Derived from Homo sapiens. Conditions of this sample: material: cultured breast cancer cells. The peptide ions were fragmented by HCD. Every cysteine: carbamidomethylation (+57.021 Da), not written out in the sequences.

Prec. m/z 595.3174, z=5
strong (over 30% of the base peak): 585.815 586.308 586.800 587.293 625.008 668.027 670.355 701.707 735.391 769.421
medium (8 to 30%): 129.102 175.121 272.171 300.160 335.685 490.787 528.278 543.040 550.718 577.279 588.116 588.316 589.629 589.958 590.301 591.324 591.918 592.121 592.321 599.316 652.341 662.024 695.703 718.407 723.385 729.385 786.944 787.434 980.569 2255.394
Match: [Acetyl]-KSGAAAAAVTTETAQHAQGAKPQVQPQKR (fairly confident, 90%)
Modifications: acetylation on the N-terminus
Elemental formula: C125H210N42O42
Error: -2.7 ppm
Backbone bonds with an ion: 12 of 28
Protein match: Ferrochelatase, mitochondrial (FECH, P22830)
Residues whose order the peaks leave open: K1-A6, A14-Q15, A17-K21, P22-K28
Peaks accounted for: 175.12: y(1), 300.16: b(7)^2+, 335.69: b(8)^2+, 490.79: y(8)^2+, 528.28: b(6), 591.32: y(16)^3+, 591.92: precursor-NH3^5+, 592.12: precursor-NH3^5+ M+1, 592.32: precursor-NH3^5+ M+2, 599.32: b(7), 625.01: y(17)^3+, 652.34: b(8)-H2O, 668.03: y(18)^3+, 670.36: b(8), 701.71: y(19)^3+, 718.41: y(13)^2+, 735.39: y(20)^3+, 769.42: b(9), 786.94: y(14)^2+, 980.57: y(8)